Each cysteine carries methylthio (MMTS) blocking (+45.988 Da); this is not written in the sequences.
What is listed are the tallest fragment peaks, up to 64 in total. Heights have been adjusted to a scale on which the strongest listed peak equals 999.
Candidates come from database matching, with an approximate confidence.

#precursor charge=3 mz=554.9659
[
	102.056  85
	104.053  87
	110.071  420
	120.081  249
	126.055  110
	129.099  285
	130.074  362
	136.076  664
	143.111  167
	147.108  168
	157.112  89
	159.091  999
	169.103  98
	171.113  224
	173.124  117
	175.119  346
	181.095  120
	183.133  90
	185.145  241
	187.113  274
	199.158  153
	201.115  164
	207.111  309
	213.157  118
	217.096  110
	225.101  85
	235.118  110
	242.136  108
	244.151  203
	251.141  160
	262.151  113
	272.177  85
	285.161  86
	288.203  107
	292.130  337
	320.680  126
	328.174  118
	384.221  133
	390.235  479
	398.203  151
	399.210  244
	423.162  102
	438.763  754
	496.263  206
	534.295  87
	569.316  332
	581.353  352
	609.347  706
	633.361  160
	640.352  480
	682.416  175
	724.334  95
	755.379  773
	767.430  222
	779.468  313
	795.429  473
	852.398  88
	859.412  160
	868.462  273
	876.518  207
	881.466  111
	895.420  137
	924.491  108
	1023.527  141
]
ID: GNRPAIWLDAGIHSR
Estimated confidence: near certain
Modified residues: none
Chemical formula: C73H115N25O20
Monoisotopic mass: 1661.8750 Da
Matched intensity: 41%
Bond coverage: 10 of 14
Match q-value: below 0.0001
From protein: Carboxypeptidase A2 (CPA2, A0A8V0XSY3)
Peak identities:
[
	102.056  85 [?]
	104.053  87 [?]
	110.071  420 [Imm-H]
	120.081  249 [?]
	126.055  110 [?]
	129.099  285 [?]
	130.074  362 [?]
	136.076  664 [?]
	143.111  167 [?]
	147.108  168 [?]
	157.112  89 [?]
	159.091  999 [Imm-W]
	169.103  98 [?]
	171.113  224 [?]
	173.124  117 [?]
	175.119  346 [y1]
	181.095  120 [?]
	183.133  90 [?]
	185.145  241 [?]
	187.113  274 [?]
	199.158  153 [?]
	201.115  164 [?]
	207.111  309 [?]
	213.157  118 [?]
	217.096  110 [?]
	225.101  85 [?]
	235.118  110 [?]
	242.136  108 [?]
	244.151  203 [?]
	251.141  160 [?]
	262.151  113 [y2]
	272.177  85 [?]
	285.161  86 [y5^2+]
	288.203  107 [?]
	292.130  337 [?]
	320.680  126 [y6^2+]
	328.174  118 [b3]
	384.221  133 [?]
	390.235  479 [?]
	398.203  151 [?]
	399.210  244 [y3]
	423.162  102 [?]
	438.763  754 [?]
	496.263  206 [b5]
	534.295  87 [?]
	569.316  332 [y5]
	581.353  352 [a6]
	609.347  706 [b6]
	633.361  160 [?]
	640.352  480 [y6]
	682.416  175 [?]
	724.334  95 [?]
	755.379  773 [y7]
	767.430  222 [a7]
	779.468  313 [?]
	795.429  473 [b7]
	852.398  88 [?]
	859.412  160 [?]
	868.462  273 [y8]
	876.518  207 [?]
	881.466  111 [?]
	895.420  137 [?]
	924.491  108 [?]
	1023.527  141 [?]
]

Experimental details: Organism of origin: Gallus gallus. Conditions of this sample: strain: specific-pathogen-free White Leghorn; material: spleen; time: 4 days post-infection. The protease here was trypsin. Acquisition instrument: Q Exactive.